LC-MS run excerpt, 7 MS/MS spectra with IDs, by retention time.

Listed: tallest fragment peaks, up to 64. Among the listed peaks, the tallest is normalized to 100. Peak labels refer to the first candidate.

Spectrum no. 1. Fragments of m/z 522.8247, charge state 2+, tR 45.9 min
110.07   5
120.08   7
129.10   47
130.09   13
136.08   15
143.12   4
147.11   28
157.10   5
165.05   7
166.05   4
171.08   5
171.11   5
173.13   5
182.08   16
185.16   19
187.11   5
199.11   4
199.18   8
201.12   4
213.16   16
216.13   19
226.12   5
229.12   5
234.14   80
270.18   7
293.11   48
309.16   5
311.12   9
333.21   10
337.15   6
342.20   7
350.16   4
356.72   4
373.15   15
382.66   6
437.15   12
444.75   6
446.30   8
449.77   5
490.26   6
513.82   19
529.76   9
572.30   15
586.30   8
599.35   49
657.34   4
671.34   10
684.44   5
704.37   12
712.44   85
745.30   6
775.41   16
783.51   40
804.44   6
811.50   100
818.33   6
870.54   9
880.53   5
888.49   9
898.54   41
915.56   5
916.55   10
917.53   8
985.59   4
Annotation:
147.11  y1 +K
234.14  y2 +S
333.21  y3 +V
446.30  y4 +L
599.35  b5
712.44  b6 +L
356.72  b6(2+)
811.50  b7 +V
898.54  b8 +S
449.77  b8(2+)
129.10  y1-H2O
130.09  y1-NH3
216.13  y2-H2O
880.53  b8-H2O
684.44  a6
783.51  a7
870.54  a8
513.82  p-H2O(2+)
185.16  int VL-CO
187.11  int VS
213.16  int VL
342.20  int ELV
Candidates, best first: {"RVLTELVSK": "99%"}

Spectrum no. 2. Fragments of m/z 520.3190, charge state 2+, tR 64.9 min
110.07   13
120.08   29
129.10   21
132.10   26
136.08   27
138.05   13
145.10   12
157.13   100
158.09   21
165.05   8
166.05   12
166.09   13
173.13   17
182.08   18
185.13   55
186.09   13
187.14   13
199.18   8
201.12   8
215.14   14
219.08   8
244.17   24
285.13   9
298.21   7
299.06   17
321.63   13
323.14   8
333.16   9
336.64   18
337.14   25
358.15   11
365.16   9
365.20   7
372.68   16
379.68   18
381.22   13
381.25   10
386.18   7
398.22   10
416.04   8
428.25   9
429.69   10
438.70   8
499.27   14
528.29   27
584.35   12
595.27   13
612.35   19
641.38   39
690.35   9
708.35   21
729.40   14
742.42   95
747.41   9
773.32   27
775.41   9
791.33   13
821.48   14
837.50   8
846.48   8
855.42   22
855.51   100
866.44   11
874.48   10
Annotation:
244.17  y2 +PK
381.22  y3 +H
528.29  y4 +F
641.38  y5 +I
742.42  y6 +T
855.51  y7 +L
428.25  y7(2+)
185.13  b2 +AI
298.21  b3 +L
129.10  y1-H2O
837.50  y7-H2O
381.25  b4-H2O
157.13  a2
187.14  int LT-CO
215.14  int LT
285.13  int FH
398.22  int IFH
499.27  int TIFH
110.07  imm(H)
120.08  imm(F)
Candidates, best first: {"AILTIFHPK": "99%"}

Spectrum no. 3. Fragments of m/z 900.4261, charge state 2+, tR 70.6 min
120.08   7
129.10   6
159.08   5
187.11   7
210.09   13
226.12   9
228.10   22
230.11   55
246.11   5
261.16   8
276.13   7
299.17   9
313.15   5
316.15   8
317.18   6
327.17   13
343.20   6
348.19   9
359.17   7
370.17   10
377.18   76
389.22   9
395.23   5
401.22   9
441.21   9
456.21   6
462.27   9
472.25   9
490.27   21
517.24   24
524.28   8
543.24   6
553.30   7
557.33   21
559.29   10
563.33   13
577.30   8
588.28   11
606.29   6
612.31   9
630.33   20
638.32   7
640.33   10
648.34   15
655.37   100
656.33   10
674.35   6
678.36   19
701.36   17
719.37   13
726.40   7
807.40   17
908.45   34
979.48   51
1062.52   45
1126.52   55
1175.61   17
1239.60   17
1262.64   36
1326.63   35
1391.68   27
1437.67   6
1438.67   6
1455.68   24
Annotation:
563.33  y4
678.36  y5 +D
807.40  y6 +E
908.45  y7 +T
979.48  y8 +A
1126.52  y9 +M(+15.99)
1239.60  y10 +I
1326.63  y11 +S
1455.68  y12 +E
159.08  b2 +GT
246.11  b3 +S
261.16  y2-H2O
389.22  y3-H2O
1062.52  y9-CH4SO
1175.61  y10-CH4SO
1262.64  y11-CH4SO
1391.68  y12-CH4SO
1437.67  y12-H2O
228.10  b3-H2O
327.17  b4-H2O
456.21  b5-H2O
543.24  b6-H2O
656.33  b7-H2O
316.15  int SVE
120.08  imm(F)
1438.67  y12-H2O 13C
Candidates, best first: {"GTSVESIM(+15.99)ATEDRQLF": "99%"}

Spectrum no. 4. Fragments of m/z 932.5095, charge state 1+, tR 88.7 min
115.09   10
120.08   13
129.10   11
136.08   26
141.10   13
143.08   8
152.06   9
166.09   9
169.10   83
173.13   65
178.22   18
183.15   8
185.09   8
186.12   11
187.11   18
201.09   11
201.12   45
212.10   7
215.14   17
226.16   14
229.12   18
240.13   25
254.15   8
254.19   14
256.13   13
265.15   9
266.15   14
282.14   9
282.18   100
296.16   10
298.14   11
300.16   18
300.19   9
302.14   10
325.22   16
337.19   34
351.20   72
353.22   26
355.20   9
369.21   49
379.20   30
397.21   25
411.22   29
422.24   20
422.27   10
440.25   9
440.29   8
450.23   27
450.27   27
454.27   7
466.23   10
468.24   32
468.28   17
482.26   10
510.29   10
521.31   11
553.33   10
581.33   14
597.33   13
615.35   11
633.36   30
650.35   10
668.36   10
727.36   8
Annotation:
166.09  y1 +F
265.15  y2 +V
633.36  y6
229.12  b2 +EV
300.16  b3 +A
397.21  b4 +P
468.24  b5 +A
581.33  b6 +L
668.36  b7 +S
615.35  y6-H2O
379.20  b4-H2O
450.23  b5-H2O
650.35  b7-H2O
201.12  a2
369.21  a4
440.25  a5
553.33  a6
240.13  int APA
282.18  int PAL
300.19  int LSV
353.22  int APAL
468.28  int PALSV
120.08  imm(F)
Candidates, best first: {"EVAPALSVF": "99%"}

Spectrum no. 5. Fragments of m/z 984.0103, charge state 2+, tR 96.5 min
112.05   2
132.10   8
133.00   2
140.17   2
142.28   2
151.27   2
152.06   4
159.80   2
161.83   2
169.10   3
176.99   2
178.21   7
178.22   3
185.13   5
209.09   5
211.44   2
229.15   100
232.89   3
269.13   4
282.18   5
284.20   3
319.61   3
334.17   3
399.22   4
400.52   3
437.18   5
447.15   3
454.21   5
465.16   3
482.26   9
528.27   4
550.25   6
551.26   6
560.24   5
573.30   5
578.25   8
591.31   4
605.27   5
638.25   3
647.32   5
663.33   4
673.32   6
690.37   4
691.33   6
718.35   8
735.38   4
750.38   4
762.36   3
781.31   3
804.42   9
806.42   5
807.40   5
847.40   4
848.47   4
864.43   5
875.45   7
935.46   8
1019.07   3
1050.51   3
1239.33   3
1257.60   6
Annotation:
132.10  y1 +L
229.15  y2 +P
465.16  b4
578.25  b5 +I
691.33  b6 +L
804.42  b7 +I
875.45  b8 +A
1257.60  b13
447.15  b4-H2O
560.24  b5-H2O
673.32  b6-H2O
550.25  a5
663.33  a6
169.10  int PA
185.13  int IA
269.13  int PGN
282.18  int PAL
284.20  int GIL
399.22  int DGIL
482.26  int PALAE
Candidates, best first: {"EYDGILIAGGPGNPALAEPL": "90%"}

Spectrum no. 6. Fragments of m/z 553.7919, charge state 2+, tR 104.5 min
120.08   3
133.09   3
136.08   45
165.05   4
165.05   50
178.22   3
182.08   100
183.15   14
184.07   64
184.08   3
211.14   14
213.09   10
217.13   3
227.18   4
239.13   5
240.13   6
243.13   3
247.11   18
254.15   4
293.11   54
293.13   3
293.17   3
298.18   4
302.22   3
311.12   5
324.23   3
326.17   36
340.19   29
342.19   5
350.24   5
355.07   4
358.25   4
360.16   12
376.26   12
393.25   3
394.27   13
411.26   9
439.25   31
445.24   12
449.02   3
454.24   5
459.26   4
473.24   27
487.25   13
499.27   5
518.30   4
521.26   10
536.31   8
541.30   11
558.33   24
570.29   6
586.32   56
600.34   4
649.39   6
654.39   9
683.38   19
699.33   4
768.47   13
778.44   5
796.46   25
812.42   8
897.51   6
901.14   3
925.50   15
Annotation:
182.08  y1 +Y
311.12  y2 +E
521.26  y4 +PL
360.16  b3 +FPD
473.24  b4 +I
586.32  b5 +L
683.38  b6 +P
796.46  b7 +L
925.50  b8 +E
293.11  y2-H2O
217.13  a2
445.24  a4
558.33  a5
768.47  a7
897.51  a8
183.15  int LP-CO
211.14  int LP
213.09  int PD
227.18  int IL
243.13  int LE
324.23  int ILP
326.17  int PDI
340.19  int PLE
439.25  int PDIL
536.31  int PDILP
649.39  int PDILPL
120.08  imm(F)
136.08  imm(Y)
Candidates, best first: {"FPDILPLEY": "98%"}

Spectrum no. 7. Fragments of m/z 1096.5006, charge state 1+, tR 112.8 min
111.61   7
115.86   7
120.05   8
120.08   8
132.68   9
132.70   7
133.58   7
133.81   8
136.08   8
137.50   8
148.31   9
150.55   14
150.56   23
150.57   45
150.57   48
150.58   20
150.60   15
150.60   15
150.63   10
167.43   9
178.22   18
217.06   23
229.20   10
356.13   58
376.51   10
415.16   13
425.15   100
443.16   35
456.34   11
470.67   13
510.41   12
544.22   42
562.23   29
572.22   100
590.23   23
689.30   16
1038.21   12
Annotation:
356.13  b3 +(-17.03)-QPM(+15.99)
443.16  b4 +S
590.23  b5 +F
689.30  b6 +V
425.15  b4-H2O
572.22  b5-H2O
415.16  a4
562.23  a5
120.08  imm(F)
Candidates, best first: {"(-17.03)-QPM(+15.99)SFVLEF": "99%"}

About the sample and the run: Sample: Homo sapiens. Sample conditions: extract: HLA-I bound peptides (immunoprecipitation). The peptides were analyzed without enzymatic digestion. Precursors were fragmented using HCD; instrument: Orbitrap Fusion Lumos.